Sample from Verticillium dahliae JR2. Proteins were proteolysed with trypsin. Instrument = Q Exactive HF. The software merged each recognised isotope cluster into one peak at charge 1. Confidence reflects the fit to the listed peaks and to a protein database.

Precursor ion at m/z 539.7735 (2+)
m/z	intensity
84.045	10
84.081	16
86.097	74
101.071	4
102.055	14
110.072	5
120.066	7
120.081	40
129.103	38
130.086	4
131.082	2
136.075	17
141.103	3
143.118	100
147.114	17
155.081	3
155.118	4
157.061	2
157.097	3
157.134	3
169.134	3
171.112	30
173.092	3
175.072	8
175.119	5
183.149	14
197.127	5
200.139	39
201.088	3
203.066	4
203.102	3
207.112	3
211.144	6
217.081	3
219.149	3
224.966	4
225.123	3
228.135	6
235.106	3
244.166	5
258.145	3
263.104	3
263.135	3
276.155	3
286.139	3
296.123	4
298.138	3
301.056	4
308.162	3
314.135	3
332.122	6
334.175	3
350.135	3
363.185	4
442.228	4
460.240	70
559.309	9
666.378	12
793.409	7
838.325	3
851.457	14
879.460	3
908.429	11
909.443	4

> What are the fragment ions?
147.114 (y1+ +K), 276.155 (y2+ +E), 363.185 (y3+ +S), 460.240 (y4+ +P), 559.309 (y5+ +V), 793.409 (y7+ +SF), 908.429 (y8+ +D), 171.112 (b2+ +GI), 286.139 (b3+ +D), 129.103 (y1-H2O+), 130.086 (y1-NH3+), 442.228 (y4-H2O+), 143.118 (a2+), 258.145 (a3+), 169.134 (internal VP-CO), 175.072 (internal DS-CO), 197.127 (internal VP), 203.066 (internal DS), 207.112 (internal SF-CO), 217.081 (internal SE), 235.106 (internal SF), 296.123 (internal PSE-H2O), 314.135 (internal PSE), 332.122 (internal DSF-H2O), 334.175 (internal SFV), 350.135 (internal DSF), 84.045 (E-H2O immonium), 84.081 (K-NH3 immonium), 86.097 (L/I immonium), 102.055 (E immonium), 120.081 (F immonium)

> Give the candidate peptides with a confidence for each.
1. GIDSFVPSEK 99%

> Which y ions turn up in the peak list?
y1, y2, y3, y4, y5, y7 and y8.